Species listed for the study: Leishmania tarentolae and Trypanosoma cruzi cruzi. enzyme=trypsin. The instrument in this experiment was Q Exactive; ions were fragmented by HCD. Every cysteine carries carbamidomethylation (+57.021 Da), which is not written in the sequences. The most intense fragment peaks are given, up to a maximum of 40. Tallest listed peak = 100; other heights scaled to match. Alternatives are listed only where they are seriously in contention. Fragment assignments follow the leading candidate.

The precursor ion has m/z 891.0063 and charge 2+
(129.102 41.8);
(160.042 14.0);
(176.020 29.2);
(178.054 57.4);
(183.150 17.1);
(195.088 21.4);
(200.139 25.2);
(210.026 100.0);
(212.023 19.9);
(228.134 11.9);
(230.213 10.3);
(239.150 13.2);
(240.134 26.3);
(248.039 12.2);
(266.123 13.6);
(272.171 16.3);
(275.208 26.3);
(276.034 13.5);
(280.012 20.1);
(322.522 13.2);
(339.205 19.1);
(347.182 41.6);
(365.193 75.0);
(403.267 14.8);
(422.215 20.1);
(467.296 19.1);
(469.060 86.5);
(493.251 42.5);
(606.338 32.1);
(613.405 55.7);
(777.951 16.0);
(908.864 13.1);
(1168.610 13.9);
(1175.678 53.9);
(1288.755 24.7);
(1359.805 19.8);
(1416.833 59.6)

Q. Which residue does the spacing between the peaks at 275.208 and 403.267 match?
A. Observed 128.059, residue mass 128.059, matched to glutamine (Q).

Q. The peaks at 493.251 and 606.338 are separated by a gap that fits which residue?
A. The match is leucine or isoleucine (L/I): gap 113.087, residue mass 113.084.

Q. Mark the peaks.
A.
* 275.208 = y2
* 403.267 = y3
* 613.405 = y5
* 1175.678 = y10
* 1288.755 = y11
* 1359.805 = y12
* 1416.833 = y13
* 228.134 = b2
* 365.193 = b3
* 422.215 = b4
* 493.251 = b5
* 606.338 = b6
* 1168.610 = b11
* 129.102 = y1-H2O
* 347.182 = b3-H2O
* 200.139 = a2
* 195.088 = internal HG
* 266.123 = internal HGA
* 339.205 = internal PIQ
* 467.296 = internal PIQK

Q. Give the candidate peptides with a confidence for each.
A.
  NIHGAIFTNLSPIQKK (confidence 0.99)

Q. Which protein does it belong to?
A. Uncharacterized protein (LtaPh_2005600, A0A640KEI6, Leishmania tarentolae), residues 98 to 113.